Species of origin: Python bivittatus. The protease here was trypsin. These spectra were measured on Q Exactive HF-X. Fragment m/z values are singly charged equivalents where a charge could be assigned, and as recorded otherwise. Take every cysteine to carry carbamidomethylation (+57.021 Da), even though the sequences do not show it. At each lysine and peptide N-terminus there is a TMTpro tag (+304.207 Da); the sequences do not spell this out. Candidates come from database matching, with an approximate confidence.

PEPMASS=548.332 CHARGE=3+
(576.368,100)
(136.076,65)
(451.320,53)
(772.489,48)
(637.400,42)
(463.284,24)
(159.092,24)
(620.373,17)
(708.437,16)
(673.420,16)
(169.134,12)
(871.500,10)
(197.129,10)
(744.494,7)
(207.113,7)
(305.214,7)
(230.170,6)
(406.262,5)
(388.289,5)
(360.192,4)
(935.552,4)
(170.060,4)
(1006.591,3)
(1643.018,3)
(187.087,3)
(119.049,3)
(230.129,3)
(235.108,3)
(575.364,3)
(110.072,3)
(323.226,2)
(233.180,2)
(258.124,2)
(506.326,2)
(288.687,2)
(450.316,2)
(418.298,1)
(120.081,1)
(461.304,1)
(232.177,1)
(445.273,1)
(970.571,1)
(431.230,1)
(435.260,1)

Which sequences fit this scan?
TGIPVYAWK 99%

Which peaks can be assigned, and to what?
{"y_1": 451.320, "y_2": 637.400, "y_3": 708.437, "y_4": 871.500, "y_5": 970.571, "b_1": 406.262, "b_2": 463.284, "b_3": 576.368, "b_4": 673.420, "b_5": 772.489, "b_6": 935.552, "b_7": 1006.591, "y_2-NH3": 620.373, "b_2-H2O": 445.273, "a_5": 744.494, "PV-CO internal": 169.134, "PV internal": 197.129, "YA-CO internal": 207.113, "AW-CO internal": 230.129, "YA internal": 235.108, "AW internal": 258.124, "PVY internal": 360.192, "PVYA internal": 431.230, "Imm-Y": 136.076, "Imm-W": 159.092, "cleaved tag": 305.214}

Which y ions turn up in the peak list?
y1, y2, y3, y4 and y5.